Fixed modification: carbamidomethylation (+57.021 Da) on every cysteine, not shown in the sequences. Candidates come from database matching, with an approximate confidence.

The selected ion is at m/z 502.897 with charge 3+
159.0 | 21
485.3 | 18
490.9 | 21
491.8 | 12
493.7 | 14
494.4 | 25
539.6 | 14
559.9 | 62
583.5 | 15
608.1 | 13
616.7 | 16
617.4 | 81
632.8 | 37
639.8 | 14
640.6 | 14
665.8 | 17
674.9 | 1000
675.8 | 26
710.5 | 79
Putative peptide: SADDLCDYFK(+8.01)EK(+8.01)
Match confidence: 0.90
Formula: C52[13C]12H95N11[15N]4O24S | Calculated mass: 1505.6679 Da | Explained intensity: 85% | Backbone bonds with an ion: 4 of 11 | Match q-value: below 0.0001 | Protein: phosphoglycerate mutase (2,3-diphosphoglycerate-dependent) (NWMN_0367, A0A0H3K6X8) | Residues: 39-50 | Residues whose order the peaks leave open: L5-K12
Peaks accounted for:
159.0 | 21 <b2>
485.3 | 18 <unknown>
490.9 | 21 <unknown>
491.8 | 12 <unknown>
493.7 | 14 <unknown>
494.4 | 25 <y7-H2O 2+>
539.6 | 14 <unknown>
559.9 | 62 <y8 2+>
583.5 | 15 <unknown>
608.1 | 13 <unknown>
616.7 | 16 <unknown>
617.4 | 81 <y9 2+>
632.8 | 37 <unknown>
639.8 | 14 <unknown>
640.6 | 14 <unknown>
665.8 | 17 <unknown>
674.9 | 1000 <y10 2+>
675.8 | 26 <unknown>
710.5 | 79 <y11 2+>

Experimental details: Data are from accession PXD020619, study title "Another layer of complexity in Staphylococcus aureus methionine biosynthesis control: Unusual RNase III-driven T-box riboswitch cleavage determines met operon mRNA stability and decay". Material from Staphylococcus aureus subsp. aureus str. Newman was analysed. The sample: strain: Newman; material: cells; medium: chemically defined medium without methionine; treatment: methionine addition after methionine deprivation; dose: 10 mM methionine. The proteins had been digested by trypsin. MS2 resolution: low (0.5 m/z tolerance).